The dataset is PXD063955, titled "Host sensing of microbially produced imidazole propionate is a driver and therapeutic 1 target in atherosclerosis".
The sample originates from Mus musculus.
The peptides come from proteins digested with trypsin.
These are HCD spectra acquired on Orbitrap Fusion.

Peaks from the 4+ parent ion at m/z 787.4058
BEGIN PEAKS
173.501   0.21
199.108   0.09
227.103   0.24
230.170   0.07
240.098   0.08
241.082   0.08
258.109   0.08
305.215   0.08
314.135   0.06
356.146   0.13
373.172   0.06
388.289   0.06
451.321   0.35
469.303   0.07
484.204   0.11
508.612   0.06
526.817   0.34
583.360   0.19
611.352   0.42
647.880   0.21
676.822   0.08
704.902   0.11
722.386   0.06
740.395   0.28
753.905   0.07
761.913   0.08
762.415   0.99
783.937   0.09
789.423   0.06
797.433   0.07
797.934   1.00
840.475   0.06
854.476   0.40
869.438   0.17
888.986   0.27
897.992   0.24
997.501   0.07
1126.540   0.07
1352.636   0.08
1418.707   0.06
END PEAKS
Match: (+304.21)-K(+304.21)AEDIENDALSPEEQEEC(+57.02)K(+304.21) (prob. 0.99)
Molecular formula: C114[13C]21H219N27[15N]6O49S | Theoretical neutral mass: 3145.5907 Da | Share of listed intensity explained: 88% | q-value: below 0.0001 | Organism: Mus musculus | Neutral mass: 3145.594 Da
Fragment assignments:
BEGIN PEAKS
173.501   0.21 (?)
199.108   0.09 (int PE-CO)
227.103   0.24 (int PE)
230.170   0.07 (?)
240.098   0.08 (int EQ-H2O)
241.082   0.08 (?)
258.109   0.08 (int EQ)
305.215   0.08 (whole tag)
314.135   0.06 (int SPE)
356.146   0.13 (int PEE)
373.172   0.06 (?)
388.289   0.06 (?)
451.321   0.35 (y1)
469.303   0.07 (b3²⁺)
484.204   0.11 (int PEEQ)
508.612   0.06 (?)
526.817   0.34 (b4²⁺)
583.360   0.19 (b5²⁺)
611.352   0.42 (y2)
647.880   0.21 (b6²⁺)
676.822   0.08 (y8²⁺)
704.902   0.11 (b7²⁺)
722.386   0.06 (y3-H2O)
740.395   0.28 (y3)
753.905   0.07 (b8-NH3²⁺)
761.913   0.08 (?)
762.415   0.99 (b8²⁺)
783.937   0.09 (?)
789.423   0.06 (b9-NH3²⁺)
797.433   0.07 (?)
797.934   1.00 (b9²⁺)
840.475   0.06 (?)
854.476   0.40 (b10²⁺)
869.438   0.17 (y4)
888.986   0.27 (b11-H2O²⁺)
897.992   0.24 (b11²⁺)
997.501   0.07 (y5)
1126.540   0.07 (y6)
1352.636   0.08 (y8)
1418.707   0.06 (?)
END PEAKS